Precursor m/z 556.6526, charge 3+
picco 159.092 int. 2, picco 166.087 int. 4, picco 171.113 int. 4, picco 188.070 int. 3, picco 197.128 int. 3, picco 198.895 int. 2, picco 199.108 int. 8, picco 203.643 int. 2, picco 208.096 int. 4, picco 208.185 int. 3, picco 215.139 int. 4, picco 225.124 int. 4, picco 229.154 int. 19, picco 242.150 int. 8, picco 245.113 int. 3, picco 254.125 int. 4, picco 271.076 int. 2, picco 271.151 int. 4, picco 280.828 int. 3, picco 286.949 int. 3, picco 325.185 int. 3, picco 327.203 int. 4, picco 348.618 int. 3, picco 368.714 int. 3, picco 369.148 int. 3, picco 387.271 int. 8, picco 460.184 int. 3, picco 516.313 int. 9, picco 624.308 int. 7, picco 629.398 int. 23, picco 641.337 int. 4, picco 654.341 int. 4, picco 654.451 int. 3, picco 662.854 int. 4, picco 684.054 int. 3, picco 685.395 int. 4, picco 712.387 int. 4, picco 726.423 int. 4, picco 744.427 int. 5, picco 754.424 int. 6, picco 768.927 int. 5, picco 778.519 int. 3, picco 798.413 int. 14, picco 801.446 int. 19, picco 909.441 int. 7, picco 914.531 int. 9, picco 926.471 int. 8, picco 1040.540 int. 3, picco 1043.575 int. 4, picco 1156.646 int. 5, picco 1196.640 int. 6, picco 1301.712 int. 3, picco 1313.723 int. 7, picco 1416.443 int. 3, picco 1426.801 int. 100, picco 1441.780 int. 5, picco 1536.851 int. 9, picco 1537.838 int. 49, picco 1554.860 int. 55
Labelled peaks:
m/z 387.271: y3
m/z 516.313: y4
m/z 629.398: y5
m/z 744.427: y6
m/z 801.446: y7
m/z 914.531: y8
m/z 1043.575: y9
m/z 685.395: y12^2
m/z 1426.801: y13
m/z 1554.860: y14
m/z 242.150: b2
m/z 754.424: b7
m/z 641.337: b12^2
m/z 1536.851: b14
m/z 768.927: b14^2
m/z 1537.838: y14-17
m/z 225.124: b2-17
m/z 726.423: a7
m/z 171.113: internal IG
m/z 271.151: internal GGR
Rank 1: IQGGRLEIGDIERVL (prob. 99%)
Elemental formula: C72H126N22O23; Calculated monoisotopic mass: 1666.9366 Da; Protein: Vitellogenin-6 (vit-6, P18948); Protein's organism: Caenorhabditis elegans; Observed mass: 1666.936 Da; Specificity: one end was not made by the enzyme; Stretches of unproven order: G4-L6, R13-V14

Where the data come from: In terms of species, the sample is from Caenorhabditis elegans. Sample details: strain: syp-4::ha(ie29); gfp::cosa-1(meIs8); genotype: HA-tagged SYP-4, GFP-tagged COSA-1; material: meiotic nuclei from germline; time: young adult (48 hours after L1); medium: peptone-enriched nematode growth medium with E. coli OP50; treatment: bait: anti-HA antibody (SYP-4::HA); extract: anti-HA immunoprecipitation, in-gel digestion. Proteins were digested with chymotrypsin.